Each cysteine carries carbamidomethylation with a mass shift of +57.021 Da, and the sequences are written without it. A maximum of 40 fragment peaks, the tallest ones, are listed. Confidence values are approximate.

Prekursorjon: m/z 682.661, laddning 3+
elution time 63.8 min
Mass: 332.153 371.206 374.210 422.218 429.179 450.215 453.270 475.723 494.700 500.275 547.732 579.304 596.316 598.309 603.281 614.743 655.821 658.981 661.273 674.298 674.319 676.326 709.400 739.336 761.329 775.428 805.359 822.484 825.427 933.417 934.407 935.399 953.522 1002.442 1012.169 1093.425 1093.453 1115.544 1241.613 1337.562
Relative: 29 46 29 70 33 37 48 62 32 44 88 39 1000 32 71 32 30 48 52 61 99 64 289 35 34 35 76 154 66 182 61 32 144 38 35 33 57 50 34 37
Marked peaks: 371.206 y3; 596.316 y5; 709.400 y6; 822.484 y7; 953.522 y8; 1241.613 y10; 658.981 y16³⁺; 674.319 b6; 805.359 b7; 933.417 b8; 1093.453 b9; 1337.562 b11; 374.210 int(PYL); 603.281 int(PYLDN)
Putative peptide: APYLDNMQCMLIPQSHK, 99%
PTMs: only the fixed ones
Calculated mass: 2044.9533 Da
Matched intensity: 66%
Bonds covered: 9 of 16
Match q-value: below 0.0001

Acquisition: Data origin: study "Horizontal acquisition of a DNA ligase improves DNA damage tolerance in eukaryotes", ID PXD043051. Source organism: Adineta vaga. Recorded for this sample: material: whole animal soluble protein extract. Protein cleavage by trypsin. Which instrument? timsTOF Pro.